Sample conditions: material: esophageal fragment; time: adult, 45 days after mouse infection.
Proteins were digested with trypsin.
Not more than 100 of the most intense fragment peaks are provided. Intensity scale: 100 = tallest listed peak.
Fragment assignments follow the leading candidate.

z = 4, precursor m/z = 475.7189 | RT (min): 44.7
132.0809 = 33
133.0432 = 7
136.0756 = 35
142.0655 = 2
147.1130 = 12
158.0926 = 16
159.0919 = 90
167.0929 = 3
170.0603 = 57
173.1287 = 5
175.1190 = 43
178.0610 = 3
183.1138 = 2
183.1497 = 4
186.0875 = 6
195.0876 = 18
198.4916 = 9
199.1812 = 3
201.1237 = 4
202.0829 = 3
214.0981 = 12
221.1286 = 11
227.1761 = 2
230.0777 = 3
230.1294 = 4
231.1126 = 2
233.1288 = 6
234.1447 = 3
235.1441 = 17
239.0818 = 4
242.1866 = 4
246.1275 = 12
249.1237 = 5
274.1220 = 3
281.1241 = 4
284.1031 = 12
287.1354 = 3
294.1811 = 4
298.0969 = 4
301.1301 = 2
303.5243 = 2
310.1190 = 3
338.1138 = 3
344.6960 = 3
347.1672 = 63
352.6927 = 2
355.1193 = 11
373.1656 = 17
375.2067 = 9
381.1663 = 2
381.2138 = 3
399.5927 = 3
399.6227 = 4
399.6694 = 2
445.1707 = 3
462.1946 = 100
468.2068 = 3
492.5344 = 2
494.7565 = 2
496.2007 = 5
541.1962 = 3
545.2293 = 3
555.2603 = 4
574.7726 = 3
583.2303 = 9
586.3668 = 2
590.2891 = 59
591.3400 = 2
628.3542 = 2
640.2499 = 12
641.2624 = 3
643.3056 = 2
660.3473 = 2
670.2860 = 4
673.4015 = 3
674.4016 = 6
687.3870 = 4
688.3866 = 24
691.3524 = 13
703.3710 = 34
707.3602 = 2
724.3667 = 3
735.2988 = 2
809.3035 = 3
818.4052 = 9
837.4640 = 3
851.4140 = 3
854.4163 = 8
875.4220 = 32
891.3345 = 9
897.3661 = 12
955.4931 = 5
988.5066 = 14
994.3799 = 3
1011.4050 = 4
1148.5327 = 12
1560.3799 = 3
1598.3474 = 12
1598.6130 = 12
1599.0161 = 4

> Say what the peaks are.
[(462.1946, "y4"), (159.0919, "W immonium"), (347.1672, "y3"), (590.2891, "y5"), (175.1190, "y1"), (703.3710, "y6"), (875.4220, "y8"), (195.0876, "int GH"), (158.0926, "y1-NH3"), (988.5066, "y9"), (284.1031, "b2-NH3"), (1148.5327, "y10"), (246.1275, "int C[+57.0215]I-CO"), (355.1193, "int GHC[+57.0215]"), (818.4052, "y7"), (133.0432, "C(cam) immonium"), (186.0875, "int NA"), (242.1866, "int IK"), (298.0969, "int HC[+57.0215]"), (287.1354, "y5-NH3++"), (541.1962, "int WGHC[+57.0215]"), (445.1707, "y4-NH3"), (167.0929, "int GH-CO"), (574.7726, "y10++"), (274.1220, "int C[+57.0215]I"), (643.3056, "y11++"), (381.1663, "int WGH"), (735.2988, "b6-NH3"), (301.1301, "b2"), (494.7565, "y9++")]

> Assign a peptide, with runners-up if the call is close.
WNAWGHC[+57.0215]IGDIKDGDR
Estimated confidence: 0.99

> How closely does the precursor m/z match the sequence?
With a calculated m/z of 475.7193, the error comes to -0.9 ppm.

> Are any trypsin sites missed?
Uncut after K12; total 1.

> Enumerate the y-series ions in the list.
y1, y3, y4, y5, y6, y7, y8, y9, y10 and y11.

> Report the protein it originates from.
Basement membrane-specific heparan sulfate proteoglycan core protein (A0A5K4F322), residues 5804 to 5819; number of other genes with the same peptide: 1.